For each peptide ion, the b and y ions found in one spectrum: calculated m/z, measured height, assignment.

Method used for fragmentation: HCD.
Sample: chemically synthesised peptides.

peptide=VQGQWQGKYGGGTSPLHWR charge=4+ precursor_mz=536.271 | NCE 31
175.12 23 y1
228.13 61 b2
249.63 13 y3^2
285.16 11 b3
354.70 67 y5^2
361.20 25 y2
398.22 22 y6^2
413.21 6 b4
448.74 10 y7^2
453.57 5 y12^3
472.58 18 y13^3
477.25 11 y8^2
498.26 48 y3
505.76 15 y9^2
515.26 5 y14^3
534.27 29 y10^2
577.29 32 y15^3
611.34 15 y4
615.80 30 y11^2
638.98 69 y17^3
681.67 16 y18^3
708.39 100 y5
772.39 23 y14^2
795.43 22 y6
865.43 45 y15^2
1067.54 10 y10

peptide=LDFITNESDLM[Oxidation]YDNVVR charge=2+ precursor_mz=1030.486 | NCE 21
175.12 17 y1
376.19 66 b3
487.30 22 y4
489.27 20 b4
765.39 28 y6
833.40 29 b7
912.42 25 y7
916.43 48 y15^2
1025.51 28 y8
1035.46 19 b9
1140.54 30 y9
1227.57 74 y10
1356.61 20 y11
1470.65 52 y12
1571.70 100 y13
1885.85 17 b16

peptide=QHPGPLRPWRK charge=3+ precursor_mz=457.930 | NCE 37
147.11 4 y1
266.12 5 b2
293.68 1 y4^2
303.21 1 y2
476.80 4 y7^2
489.29 2 y3
505.31 14 y8^2
553.83 100 y9^2
586.35 17 y4

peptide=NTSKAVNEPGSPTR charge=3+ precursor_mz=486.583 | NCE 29
175.12 2 y1
187.11 3 y3^2
216.10 15 b2
230.63 1 y4^2
276.17 1 y2
303.13 1 b3
307.67 100 y6^2
358.19 3 b7^2
373.22 26 y3
422.71 3 b8^2
431.22 2 b4
460.25 10 y4
471.24 1 b9^2
502.26 3 b5
517.27 36 y5
578.31 3 y11^2
601.33 9 b6
614.33 100 y6
621.83 19 y12^2
672.35 4 y13^2
715.37 9 b7
743.37 4 y7
844.42 10 b8
857.41 3 y8
956.48 1 y9
1027.52 2 y10

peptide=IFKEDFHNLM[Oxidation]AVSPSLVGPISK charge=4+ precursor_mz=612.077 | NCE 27
147.11 3 y1
222.64 4 y4^2
234.14 14 y2
251.16 3 y5^2
261.16 6 b2
300.69 11 y6^2
347.23 2 y3
357.23 3 y7^2
382.20 1 b9^3
431.21 8 b10^3
444.28 21 y4
449.27 45 y9^2
454.89 3 b11^3
459.23 1 b7^2
492.79 9 y10^2
501.30 100 y5
516.25 4 b8^2
516.92 17 b13^3
518.30 1 b4
549.27 1 b14^3
572.79 5 b9^2
578.28 2 b15^3
600.37 77 y6
633.32 5 b5
646.31 19 b10^2
681.83 45 b11^2
700.36 1 b19^3
713.46 21 y7
731.36 37 b12^2
774.88 44 b13^2
780.39 2 b6
800.49 18 y8
823.41 2 b14^2
866.92 21 b15^2
897.54 19 y9
917.45 1 b7
923.46 8 b16^2
984.57 8 y10
1031.49 2 b8
1144.58 1 b9
1291.61 1 b10
1362.65 1 b11
1461.72 4 b12
1548.75 2 b13

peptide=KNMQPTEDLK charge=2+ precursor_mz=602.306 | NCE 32
147.11 35 y1
243.15 11 b2
260.20 75 y2
375.22 12 y3
472.71 1 b8^2
502.24 15 b4
504.27 6 y4
538.26 3 y9^2
599.30 2 b5
605.31 5 y5
700.34 3 b6
702.37 100 y6
829.39 5 b7
830.43 8 y7
944.41 56 b8
961.47 34 y8
1057.50 11 b9
1075.51 44 y9

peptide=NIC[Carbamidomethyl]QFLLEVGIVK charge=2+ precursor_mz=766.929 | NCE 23
147.11 12 y1
228.13 38 b2
246.18 13 y2
359.27 3 y3
388.16 54 b3
416.29 22 y4
515.36 12 y5
516.22 16 b4
644.40 25 y6
653.37 100 y11^2
663.29 13 b5
709.91 16 y12^2
757.48 39 y7
776.38 9 b6
870.57 45 y8
889.46 4 b7
1017.63 82 y9
1117.57 6 b9
1145.69 59 y10
1287.68 11 b11
1305.72 89 y11
1386.74 4 b12